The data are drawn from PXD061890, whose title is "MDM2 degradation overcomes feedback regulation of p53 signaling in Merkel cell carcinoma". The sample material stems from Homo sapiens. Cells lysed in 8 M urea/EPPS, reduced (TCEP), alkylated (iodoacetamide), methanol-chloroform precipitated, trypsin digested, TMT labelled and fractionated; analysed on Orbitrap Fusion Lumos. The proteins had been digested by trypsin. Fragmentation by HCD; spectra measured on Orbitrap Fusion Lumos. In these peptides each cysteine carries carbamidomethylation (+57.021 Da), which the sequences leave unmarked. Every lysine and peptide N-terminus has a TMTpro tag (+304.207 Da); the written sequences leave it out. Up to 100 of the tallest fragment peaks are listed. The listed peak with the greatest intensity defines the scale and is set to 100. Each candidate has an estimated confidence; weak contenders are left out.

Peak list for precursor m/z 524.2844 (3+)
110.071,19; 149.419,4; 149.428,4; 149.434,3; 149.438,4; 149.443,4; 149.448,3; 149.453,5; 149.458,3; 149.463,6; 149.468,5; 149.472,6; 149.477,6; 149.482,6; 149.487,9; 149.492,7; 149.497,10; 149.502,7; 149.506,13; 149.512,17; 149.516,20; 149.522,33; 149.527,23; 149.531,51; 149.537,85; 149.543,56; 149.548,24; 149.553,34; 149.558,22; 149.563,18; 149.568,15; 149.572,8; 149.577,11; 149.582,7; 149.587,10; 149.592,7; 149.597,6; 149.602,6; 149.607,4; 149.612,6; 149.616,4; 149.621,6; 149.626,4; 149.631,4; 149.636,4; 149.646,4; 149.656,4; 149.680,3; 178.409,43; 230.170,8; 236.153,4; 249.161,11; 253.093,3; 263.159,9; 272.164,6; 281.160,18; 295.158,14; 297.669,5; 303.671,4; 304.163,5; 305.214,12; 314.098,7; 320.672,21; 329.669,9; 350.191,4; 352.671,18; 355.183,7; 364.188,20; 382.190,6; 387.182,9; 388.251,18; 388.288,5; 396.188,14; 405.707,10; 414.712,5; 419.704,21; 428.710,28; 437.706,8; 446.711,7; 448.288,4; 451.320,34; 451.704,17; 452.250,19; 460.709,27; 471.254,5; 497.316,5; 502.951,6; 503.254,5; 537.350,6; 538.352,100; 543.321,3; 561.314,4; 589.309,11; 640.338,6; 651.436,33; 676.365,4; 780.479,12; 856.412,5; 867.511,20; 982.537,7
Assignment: M(ox)HN(deam)SEISK (0.99)
PTMs: oxidation on M1 and deamidation on N3
Formula: C54[13C]14H113N13[15N]4O22S
Monoisotopic mass: 1569.8318 Da
Mass error: -0.3 ppm
Matched intensity: 29%
Backbone bonds with an ion: 7 of 7
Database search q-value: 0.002
Precursor neutral mass: 1569.831 Da
Order not shown by the fragments: none
Peak annotations:
y2+: 538.352
y1+: 451.320
y3+: 651.436
b5++: 460.709
y5+: 867.511
b1+: 452.250
imm. H: 110.071
b3++: 352.671
b5-H2O++: 451.704
b4++: 396.188
b2++: 295.158
y4+: 780.479
tag ion: 305.214
b2+: 589.309
b4-H2O++: 387.182
y6+: 982.537
b3-CH4SO+: 640.338
p-CH4SO+++: 502.951
b5-CH4SO+: 856.412
a2+: 561.314